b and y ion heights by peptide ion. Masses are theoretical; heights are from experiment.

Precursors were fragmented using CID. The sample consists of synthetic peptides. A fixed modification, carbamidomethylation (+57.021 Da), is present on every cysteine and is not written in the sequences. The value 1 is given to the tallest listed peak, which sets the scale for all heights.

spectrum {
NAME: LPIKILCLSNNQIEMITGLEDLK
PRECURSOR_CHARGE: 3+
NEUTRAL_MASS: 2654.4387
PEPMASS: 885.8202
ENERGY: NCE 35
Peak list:
339.749=0.10 = b6++
375.224=0.10 = y3
452.323=0.15 = b4
504.266=0.20 = y4
510.276=0.20 = y9++
565.407=0.10 = b5
576.844=0.10 = b10++
617.350=0.20 = y5
631.339=0.05 = y11++
633.866=0.15 = b11++
674.372=0.75 = y6
678.491=0.30 = b6
695.368=0.15 = y12++
697.895=0.35 = b12++
752.390=0.15 = y13++
754.437=0.85 = b13++
775.420=1.00 = y7
818.958=0.90 = b14++
838.522=0.65 = b7
852.927=0.30 = y15++
909.469=0.05 = y16++
941.020=0.35 = b16++
951.606=0.40 = b8
989.485=0.30 = y17++
991.544=0.50 = b17++
1019.544=0.50 = y9
1020.055=0.90 = b18++
1038.638=0.35 = b9
1046.027=0.25 = y18++
1076.597=0.30 = b19++
1141.118=0.20 = b20++
1148.587=1.00 = y10
1152.681=0.15 = b10
1166.616=0.05 = y20++
1198.632=0.25 = b21++
1223.158=0.05 = y21++
1255.174=0.15 = b22++
1261.671=0.35 = y11
}

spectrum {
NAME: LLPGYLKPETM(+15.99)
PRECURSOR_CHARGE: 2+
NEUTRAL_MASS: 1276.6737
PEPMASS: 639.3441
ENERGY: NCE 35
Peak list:
493.196=0.02 = y4
526.260=1.00 = y9++
544.313=0.01 = b5
621.291=0.03 = y5
734.375=0.02 = y6
1051.513=0.02 = y9
}

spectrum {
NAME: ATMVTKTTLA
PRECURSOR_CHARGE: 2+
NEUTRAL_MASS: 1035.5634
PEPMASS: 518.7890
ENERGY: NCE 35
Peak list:
173.092=0.08 = b2
203.139=0.12 = y2
304.133=0.15 = b3
367.199=0.02 = b7++
403.201=0.40 = b4
405.234=0.09 = y4
417.723=0.07 = b8++
432.747=0.59 = y8++
474.265=0.49 = b9++
483.270=0.16 = y9++
504.249=0.23 = b5
533.329=0.23 = y5
632.344=0.08 = b6
634.377=1.00 = y6
733.391=0.67 = b7
834.439=0.28 = b8
864.486=0.45 = y8
947.523=0.09 = b9
965.534=0.02 = y9
}